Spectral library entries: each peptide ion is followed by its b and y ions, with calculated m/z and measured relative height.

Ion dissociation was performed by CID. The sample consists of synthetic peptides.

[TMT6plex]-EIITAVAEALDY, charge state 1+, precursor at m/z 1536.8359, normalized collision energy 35
[472.2969, 90] (b2)
[585.3809, 150] (b3)
[686.4286, 190] (b4)
[757.4657, 480] (b5)
[856.5341, 770] (b6)
[927.5712, 480] (b7)
[1056.6139, 780] (b8)
[1127.6510, 1000] (b9)
[1240.7350, 430] (b10)
[1355.7620, 860] (b11)

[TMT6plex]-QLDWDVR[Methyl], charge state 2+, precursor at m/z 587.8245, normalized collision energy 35
[189.1346, 40] (y1)
[288.2030, 700] (y2)
[358.2288, 50] (b1)
[471.3128, 40] (b2)
[817.4203, 20] (y6)
[887.4460, 1000] (b5)
[986.5145, 30] (b6)

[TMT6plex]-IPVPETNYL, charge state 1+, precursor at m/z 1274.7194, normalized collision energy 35
[440.3070, 40] (b2)
[510.2558, 20] (y4)
[539.3754, 380] (b3)
[736.3512, 1000] (y6)
[765.4708, 150] (b5)
[835.4196, 20] (y7)
[866.5185, 70] (b6)
[932.4724, 950] (y8)
[980.5614, 170] (b7)
[1143.6248, 320] (b8)

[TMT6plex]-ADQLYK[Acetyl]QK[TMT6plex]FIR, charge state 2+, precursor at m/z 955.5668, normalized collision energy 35
[301.2073, 30] (b1)
[416.2343, 450] (b2)
[435.2714, 40] (y3)
[544.2928, 180] (b3)
[545.8503, 70] (y6^2)
[627.3820, 20] (y7^2)
[657.3769, 130] (b4)
[683.9241, 30] (y8^2)
[738.4348, 170] (b8^2)
[747.9533, 1000] (y9^2)
[792.5293, 120] (y4)
[805.4668, 130] (y10^2)
[811.9689, 100] (b9^2)
[820.4402, 140] (b5)
[868.5110, 320] (b10^2)
[920.5879, 120] (y5)
[990.5458, 60] (b6)
[1090.6935, 170] (y6)
[1118.6044, 50] (b7)
[1253.7567, 200] (y7)
[1366.8408, 80] (y8)
[1475.8622, 40] (b8)
[1494.8994, 220] (y9)
[1609.9264, 60] (y10)
[1622.9307, 30] (b9)
[1736.0148, 100] (b10)

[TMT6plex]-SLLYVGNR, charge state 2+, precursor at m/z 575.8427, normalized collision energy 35
[175.1190, 100] (y1)
[289.1619, 110] (y2)
[317.2022, 260] (b1)
[346.1833, 80] (y3)
[417.7452, 10] (y7^2)
[430.2863, 340] (b2)
[445.2518, 150] (y4)
[543.3704, 710] (b3)
[608.3151, 340] (y5)
[706.4337, 1000] (b4)
[721.3992, 360] (y6)
[805.5021, 650] (b5)
[834.4832, 330] (y7)
[862.5236, 270] (b6)
[976.5665, 340] (b7)